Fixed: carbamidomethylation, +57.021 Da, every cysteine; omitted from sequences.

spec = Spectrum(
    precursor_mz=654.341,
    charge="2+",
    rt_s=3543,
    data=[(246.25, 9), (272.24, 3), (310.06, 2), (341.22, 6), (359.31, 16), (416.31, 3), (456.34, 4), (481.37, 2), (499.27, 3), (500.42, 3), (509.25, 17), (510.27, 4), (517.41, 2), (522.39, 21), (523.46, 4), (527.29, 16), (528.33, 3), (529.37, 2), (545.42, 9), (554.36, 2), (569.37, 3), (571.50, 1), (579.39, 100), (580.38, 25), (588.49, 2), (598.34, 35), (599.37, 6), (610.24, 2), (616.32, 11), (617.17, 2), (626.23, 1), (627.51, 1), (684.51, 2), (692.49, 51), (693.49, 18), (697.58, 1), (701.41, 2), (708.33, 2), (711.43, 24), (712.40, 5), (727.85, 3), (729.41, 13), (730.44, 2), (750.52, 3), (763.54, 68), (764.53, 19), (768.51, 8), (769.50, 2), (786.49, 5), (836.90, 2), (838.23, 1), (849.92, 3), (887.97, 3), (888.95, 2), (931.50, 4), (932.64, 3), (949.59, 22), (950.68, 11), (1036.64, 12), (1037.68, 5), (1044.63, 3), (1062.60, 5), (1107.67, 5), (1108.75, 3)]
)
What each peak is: y_2 = 246.25, b_3 = 272.24, y_3 or b_4 = 359.31, a_5 = 517.41, y_4 = 522.39, y_4 13C = 523.46, b_5-H2O = 527.29, b_5 or y_10-H2O²⁺ = 545.42, y_10²⁺ = 554.36, y_5 = 579.39, y_5 13C = 580.38, b_6-H2O = 598.34, b_6 = 616.32, b_6 13C = 617.17, y_6 = 692.49, y_6 13C = 693.49, b_7-H2O = 711.43, b_7-H2O 13C = 712.40, b_7 = 729.41, b_7 13C = 730.44, y_7 = 763.54, y_7 13C = 764.53, b_8-H2O = 768.51, b_8-H2O 13C = 769.50, b_8 = 786.49, b_9-H2O = 931.50, y_8 = 949.59, y_8 13C = 950.68, y_9 = 1036.64, y_9 13C = 1037.68, b_10-H2O = 1044.63, b_10 = 1062.60, y_10 = 1107.67, y_10 13C = 1108.75
Candidates:
  EAASWALGYIAR - 99%
PTMs: none | Monoisotopic mass: 1306.6670 Da | Explained intensity: 86% | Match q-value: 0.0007 | Residues the ladder does not order: E1-A2, Y9-I10, A11-R12

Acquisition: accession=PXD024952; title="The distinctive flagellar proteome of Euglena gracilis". Source organism: Euglena gracilis. Sample details: strain: Z1; medium: Hutner's medium; material: flagellar fraction. The digest was prepared with trypsin. Fragmentation by CID; spectra measured on LTQ Orbitrap Velos. Fragment m/z values are accurate only to about 0.5.